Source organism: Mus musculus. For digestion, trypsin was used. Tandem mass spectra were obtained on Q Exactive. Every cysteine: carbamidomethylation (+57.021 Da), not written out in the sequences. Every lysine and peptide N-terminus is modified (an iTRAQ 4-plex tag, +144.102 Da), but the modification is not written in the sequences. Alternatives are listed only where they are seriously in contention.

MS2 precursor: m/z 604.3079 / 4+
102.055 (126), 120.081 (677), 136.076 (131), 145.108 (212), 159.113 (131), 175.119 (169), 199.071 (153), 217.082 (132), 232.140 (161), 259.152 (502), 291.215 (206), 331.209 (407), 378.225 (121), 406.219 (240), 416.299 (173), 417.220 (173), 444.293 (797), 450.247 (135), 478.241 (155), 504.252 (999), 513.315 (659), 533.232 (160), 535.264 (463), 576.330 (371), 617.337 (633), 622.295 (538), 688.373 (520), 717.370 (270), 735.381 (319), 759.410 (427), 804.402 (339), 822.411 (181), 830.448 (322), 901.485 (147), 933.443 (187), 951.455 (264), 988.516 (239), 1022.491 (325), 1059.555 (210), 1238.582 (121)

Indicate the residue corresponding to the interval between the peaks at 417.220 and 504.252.
Gap 87.032: serine (S), residue mass 87.032.

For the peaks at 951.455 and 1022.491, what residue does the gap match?
It works out to 71.036, which fits alanine (A) (residue mass 71.037).

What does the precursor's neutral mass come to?
The neutral mass is 2413.202 Da, from (m/z − 1.00728) × 4.

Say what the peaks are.
m/z 175.119: y_1+ +R
m/z 417.220: y_3+ +QN
m/z 504.252: y_4+ +S
m/z 617.337: y_5+ +L
m/z 688.373: y_6+ +A
m/z 759.410: y_7+ +A
m/z 830.448: y_8+ +A
m/z 901.485: y_9+ +A
m/z 988.516: y_10+ +S
m/z 1059.555: y_11+ +A
m/z 259.152: b_1+ +N
m/z 406.219: b_2+ +F
m/z 535.264: b_3+ +E
m/z 622.295: b_4+ +S
m/z 735.381: b_5+ +L
m/z 822.411: b_6+ +S
m/z 951.455: b_7+ +E
m/z 1022.491: b_8+ +A
m/z 717.370: b_5-H2O+
m/z 804.402: b_6-H2O+
m/z 933.443: b_7-H2O+
m/z 1238.582: b_10-H2O+
m/z 378.225: a_2+
m/z 199.071: int ES-H2O
m/z 217.082: int ES
m/z 102.055: immonium E
m/z 120.081: immonium F
m/z 145.108: cleaved tag

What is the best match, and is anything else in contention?
NFESLSEAFSVASAAAALSQNR [very high, 99%]